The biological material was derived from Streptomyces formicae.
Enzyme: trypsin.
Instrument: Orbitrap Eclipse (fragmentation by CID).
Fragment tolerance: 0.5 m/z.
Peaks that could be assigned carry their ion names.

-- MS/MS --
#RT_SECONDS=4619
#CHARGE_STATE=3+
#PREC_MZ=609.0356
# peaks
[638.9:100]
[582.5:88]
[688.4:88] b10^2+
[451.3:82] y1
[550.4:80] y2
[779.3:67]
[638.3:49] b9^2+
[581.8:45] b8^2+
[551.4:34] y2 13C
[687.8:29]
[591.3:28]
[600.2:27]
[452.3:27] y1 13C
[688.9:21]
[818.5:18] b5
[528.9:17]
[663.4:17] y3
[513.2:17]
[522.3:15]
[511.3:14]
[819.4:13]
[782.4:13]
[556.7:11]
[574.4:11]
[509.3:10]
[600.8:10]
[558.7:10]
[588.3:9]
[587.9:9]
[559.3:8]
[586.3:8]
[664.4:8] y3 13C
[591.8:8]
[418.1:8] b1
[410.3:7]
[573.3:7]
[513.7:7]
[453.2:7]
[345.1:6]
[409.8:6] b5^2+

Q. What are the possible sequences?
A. (+304.21)-IDTAISQEIVK(+304.21)
Est. probability: 99%

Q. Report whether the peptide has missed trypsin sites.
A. None present.

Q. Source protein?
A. Multifunctional 2-oxoglutarate metabolism enzyme (KY5_5413c, A0A291QFE9), residues 868 to 878.

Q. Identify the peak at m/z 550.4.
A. At m/z 550.4: y2, corresponding to the last 2 residues (VK), charge 1+.

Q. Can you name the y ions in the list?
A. y1, y2 and y3.